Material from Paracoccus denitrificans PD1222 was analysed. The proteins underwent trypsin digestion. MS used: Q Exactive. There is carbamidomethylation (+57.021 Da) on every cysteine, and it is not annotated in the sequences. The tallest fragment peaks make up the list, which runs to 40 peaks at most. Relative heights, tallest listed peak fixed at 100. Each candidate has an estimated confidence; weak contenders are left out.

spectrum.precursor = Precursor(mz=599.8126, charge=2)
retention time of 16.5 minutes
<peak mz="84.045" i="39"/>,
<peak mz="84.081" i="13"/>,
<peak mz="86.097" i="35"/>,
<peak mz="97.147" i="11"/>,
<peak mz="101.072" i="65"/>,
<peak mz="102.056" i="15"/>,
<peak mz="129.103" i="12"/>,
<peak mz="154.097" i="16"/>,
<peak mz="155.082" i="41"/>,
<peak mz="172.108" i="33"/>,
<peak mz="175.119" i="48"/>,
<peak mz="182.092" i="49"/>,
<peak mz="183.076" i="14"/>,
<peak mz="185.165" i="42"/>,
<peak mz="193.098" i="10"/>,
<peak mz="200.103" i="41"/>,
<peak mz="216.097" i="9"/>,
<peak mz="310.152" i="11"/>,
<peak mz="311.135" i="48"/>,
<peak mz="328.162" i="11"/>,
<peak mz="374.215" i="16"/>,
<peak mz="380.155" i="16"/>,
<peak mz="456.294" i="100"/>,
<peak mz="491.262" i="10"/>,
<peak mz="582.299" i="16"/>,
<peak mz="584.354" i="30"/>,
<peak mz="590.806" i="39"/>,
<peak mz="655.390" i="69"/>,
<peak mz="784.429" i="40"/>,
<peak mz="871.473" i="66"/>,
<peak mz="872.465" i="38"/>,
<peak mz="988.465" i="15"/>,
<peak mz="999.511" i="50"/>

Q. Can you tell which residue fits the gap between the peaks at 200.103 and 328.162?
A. Delta = 128.059; match: glutamine (Q) (residue mass 128.059).

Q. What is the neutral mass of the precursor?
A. It comes to 1197.611 Da, via (m/z − 1.00728) × 2.

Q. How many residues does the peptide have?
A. 11 amino acid residues.

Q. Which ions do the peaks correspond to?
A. 175.119 [y1 +R]; 456.294 [y4 +PAL]; 584.354 [y5 +Q]; 655.390 [y6 +A]; 784.429 [y7 +E]; 871.473 [y8 +S]; 999.511 [y9 +Q]; 200.103 [b2 +QA]; 328.162 [b3 +Q]; 491.262 [y9-H2O++]; 182.092 [b2-H2O]; 183.076 [b2-NH3]; 310.152 [b3-H2O]; 311.135 [b3-NH3]; 101.072 [a1]; 172.108 [a2]; 590.806 [p-H2O++]; 216.097 [int. QS]; 84.045 [E-H2O immonium]; 86.097 [L/I immonium]; 102.056 [E immonium]

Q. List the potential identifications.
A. QAQSEAQPALR
Posterior probability: 0.99

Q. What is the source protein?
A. DNA translocase FtsK (Pden_2673, A1B5G6), residues 376 to 386.